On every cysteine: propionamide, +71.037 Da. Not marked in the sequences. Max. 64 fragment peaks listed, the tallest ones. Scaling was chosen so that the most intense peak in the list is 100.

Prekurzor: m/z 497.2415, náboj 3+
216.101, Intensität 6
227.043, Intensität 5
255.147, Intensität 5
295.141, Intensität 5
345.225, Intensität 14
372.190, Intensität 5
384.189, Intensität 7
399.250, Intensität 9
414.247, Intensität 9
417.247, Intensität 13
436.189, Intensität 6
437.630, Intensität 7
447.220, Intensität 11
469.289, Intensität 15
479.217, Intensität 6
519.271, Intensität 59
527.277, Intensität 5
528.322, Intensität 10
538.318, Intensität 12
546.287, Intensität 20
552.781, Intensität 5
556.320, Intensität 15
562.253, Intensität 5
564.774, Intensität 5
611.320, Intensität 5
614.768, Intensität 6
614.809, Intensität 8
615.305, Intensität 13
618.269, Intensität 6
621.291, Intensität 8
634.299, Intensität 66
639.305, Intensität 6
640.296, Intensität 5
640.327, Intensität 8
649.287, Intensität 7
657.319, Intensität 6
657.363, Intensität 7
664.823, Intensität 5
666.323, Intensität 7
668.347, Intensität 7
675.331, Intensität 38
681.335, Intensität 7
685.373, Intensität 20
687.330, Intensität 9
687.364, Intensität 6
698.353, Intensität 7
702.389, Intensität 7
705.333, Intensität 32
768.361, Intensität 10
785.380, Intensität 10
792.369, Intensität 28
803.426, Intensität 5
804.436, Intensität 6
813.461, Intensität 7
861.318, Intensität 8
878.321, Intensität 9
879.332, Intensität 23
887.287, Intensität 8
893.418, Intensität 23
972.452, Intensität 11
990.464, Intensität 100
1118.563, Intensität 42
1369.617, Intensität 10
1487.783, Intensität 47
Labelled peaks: y3 at 345.225, y4 at 519.271, y5 at 634.299, y6 at 705.333, y7 at 792.369, y8 at 893.418, y9 at 990.464, y10 at 1118.563, y12++ at 681.335, b7 at 698.353, b8 at 785.380, y6-H2O at 687.330, y9-H2O at 972.452, y11-H2O++ at 614.809, y11-NH3++ at 615.305, b8-NH3 at 768.361, b8-H2O++ at 384.189, a3 at 216.101, int DQK at 372.190
ID: GADQKPTSADCAVR
How sure: almost certain, 99%
Molecular formula: C59H100N20O23S; Calculated mass: 1488.6991 Da; Precursor mass error: +2.4 ppm; Explained intensity: 51%; Bond coverage: 9 of 13; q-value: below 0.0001; Precursor neutral mass: 1488.703 Da

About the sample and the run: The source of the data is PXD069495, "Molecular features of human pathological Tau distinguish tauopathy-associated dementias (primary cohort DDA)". Species of origin: Homo sapiens. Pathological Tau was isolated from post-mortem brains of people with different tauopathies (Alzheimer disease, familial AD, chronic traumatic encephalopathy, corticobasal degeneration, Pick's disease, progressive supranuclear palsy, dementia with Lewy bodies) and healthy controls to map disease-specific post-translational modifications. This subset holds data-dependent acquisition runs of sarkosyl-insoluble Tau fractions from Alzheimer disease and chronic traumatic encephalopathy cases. Sample details: material: cerebral cortex; clinical group: chronic traumatic encephalopathy; extract: sarkosyl-insoluble fraction. The peptides come from proteins digested with trypsin. Instrument | timsTOF Pro.